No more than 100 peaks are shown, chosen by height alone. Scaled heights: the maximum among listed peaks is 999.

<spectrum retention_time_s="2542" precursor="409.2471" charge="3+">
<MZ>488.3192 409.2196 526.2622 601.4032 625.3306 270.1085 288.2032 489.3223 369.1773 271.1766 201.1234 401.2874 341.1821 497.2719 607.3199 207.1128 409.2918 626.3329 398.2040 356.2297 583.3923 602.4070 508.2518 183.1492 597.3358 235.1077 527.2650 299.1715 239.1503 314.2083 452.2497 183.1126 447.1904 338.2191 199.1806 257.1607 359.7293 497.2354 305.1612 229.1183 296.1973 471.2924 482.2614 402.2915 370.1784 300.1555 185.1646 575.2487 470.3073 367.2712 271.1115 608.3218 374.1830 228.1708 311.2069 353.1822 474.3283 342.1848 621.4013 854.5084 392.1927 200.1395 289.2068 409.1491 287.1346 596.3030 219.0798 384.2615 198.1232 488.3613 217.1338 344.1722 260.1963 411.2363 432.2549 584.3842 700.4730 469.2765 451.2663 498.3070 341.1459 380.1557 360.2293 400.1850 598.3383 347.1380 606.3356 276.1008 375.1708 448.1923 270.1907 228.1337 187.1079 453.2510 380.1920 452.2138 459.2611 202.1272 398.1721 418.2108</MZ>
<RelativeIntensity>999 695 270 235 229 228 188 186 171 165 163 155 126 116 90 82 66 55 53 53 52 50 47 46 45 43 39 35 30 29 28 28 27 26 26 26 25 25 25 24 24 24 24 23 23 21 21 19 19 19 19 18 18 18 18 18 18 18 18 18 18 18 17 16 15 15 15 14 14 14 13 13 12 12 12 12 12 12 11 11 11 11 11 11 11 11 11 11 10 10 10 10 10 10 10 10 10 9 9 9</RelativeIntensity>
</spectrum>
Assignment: GAKPGDVLSILR - confident, 99%
Mods: none
Theoretical neutral mass: 1224.7190 Da
Intensity explained: 65%
Protein: Heterodisulfide reductase, putative (CT0868, Q8KE24)
Residues: 85-96
Taxon: Chlorobaculum tepidum
Fragment matches: 288.2032 y2, 401.2874 y3, 488.3192 y4, 601.4032 y5, 700.4730 y6, 257.1607 b3, 411.2363 b5, 526.2622 b6, 625.3306 b7, 270.1907 y2-18, 271.1766 y2-17, 384.2615 y3-17, 470.3073 y4-18, 471.2924 y4-17, 583.3923 y5-18, 854.5084 y8-18, 239.1503 b3-18, 508.2518 b6-18, 607.3199 b7-18, 597.3358 a7, 183.1126 int(LS-18), 200.1395 int(AK), 201.1234 int(LS), 270.1085 int(PGD), 296.1973 int(LSI-18), 314.2083 int(LSI), 369.1773 int(PGDV), 398.2040 int(KPGD), 482.2614 int(PGDVL), 202.1272 int(LS) 13C, 271.1115 int(PGD) 13C, 289.2068 y2 13C, 370.1784 int(PGDV) 13C, 402.2915 y3 13C, 489.3223 y4 13C, 527.2650 b6 13C, 598.3383 a7 13C, 602.4070 y5 13C, 608.3218 b7-18 13C, 626.3329 b7 13C

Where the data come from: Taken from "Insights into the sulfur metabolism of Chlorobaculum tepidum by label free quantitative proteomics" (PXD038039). Sample species: Chlorobaculum tepidum TLS. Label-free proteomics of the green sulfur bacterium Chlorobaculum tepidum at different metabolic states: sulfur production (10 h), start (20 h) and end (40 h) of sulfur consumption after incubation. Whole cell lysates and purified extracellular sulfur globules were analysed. Conditions of this sample: material: extracellular sulfur globules; time: 40 hours post incubation. Protein cleavage by trypsin. The technique used to fragment the peptides was HCD.